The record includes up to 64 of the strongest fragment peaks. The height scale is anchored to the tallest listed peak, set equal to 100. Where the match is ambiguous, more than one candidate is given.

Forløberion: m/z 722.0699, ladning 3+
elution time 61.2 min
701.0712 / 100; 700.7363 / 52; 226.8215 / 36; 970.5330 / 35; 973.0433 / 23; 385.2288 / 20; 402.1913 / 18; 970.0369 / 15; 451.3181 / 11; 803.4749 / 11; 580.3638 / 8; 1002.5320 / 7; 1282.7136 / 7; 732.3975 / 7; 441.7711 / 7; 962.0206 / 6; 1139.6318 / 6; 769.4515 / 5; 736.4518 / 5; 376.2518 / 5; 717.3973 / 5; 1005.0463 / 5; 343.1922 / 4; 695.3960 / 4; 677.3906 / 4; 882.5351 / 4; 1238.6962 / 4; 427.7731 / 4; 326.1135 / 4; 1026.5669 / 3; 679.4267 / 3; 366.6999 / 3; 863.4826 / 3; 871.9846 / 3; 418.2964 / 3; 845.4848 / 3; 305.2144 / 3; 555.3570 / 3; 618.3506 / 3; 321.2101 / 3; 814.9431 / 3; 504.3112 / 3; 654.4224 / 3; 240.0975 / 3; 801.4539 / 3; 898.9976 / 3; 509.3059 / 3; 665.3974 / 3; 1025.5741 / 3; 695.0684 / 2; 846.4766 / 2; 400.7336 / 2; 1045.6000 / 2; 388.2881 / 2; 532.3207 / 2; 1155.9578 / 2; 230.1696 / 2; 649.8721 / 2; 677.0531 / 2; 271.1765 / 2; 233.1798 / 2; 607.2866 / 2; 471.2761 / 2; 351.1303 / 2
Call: [TMTpro]-AQNNIVNM[Oxidation]RPYALALR
Reliability: fairly high
Other candidates: none
Mods: a TMTpro tag on the N-terminus and oxidation on M8
Elemental formula: C88[13C]7H159N27[15N]2O26S
Explained intensity: 37%
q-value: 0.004
Source protein: ATP synthase gamma chain (atpG, Q6MGM6)
Location: 35-50
Taxon: Bdellovibrio bacteriovorus
Measured neutral mass: 2163.188 Da
Order taken from the database: V6-R9, P10-R16
Peak labels:
701.0712 → p-CH4SO^3+i
700.7363 → p-CH4SO^3
803.4749 → y7
732.3975 → b4
376.2518 → b1
845.4848 → b5
305.2144 → whole tag
618.3506 → b3
504.3112 → b2
271.1765 → y2-NH3

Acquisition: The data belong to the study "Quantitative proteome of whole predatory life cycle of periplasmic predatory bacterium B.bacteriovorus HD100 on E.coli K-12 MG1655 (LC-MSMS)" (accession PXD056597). The analysed material came from Bdellovibrio bacteriovorus HD100. Sample conditions: strain: HD100 and K-12 MG1655; material: cell pellet; genotype: wild type; medium: Ca/HEPES buffer. Protease for the digest: trypsin. For these measurements the instrument was Orbitrap Fusion Lumos.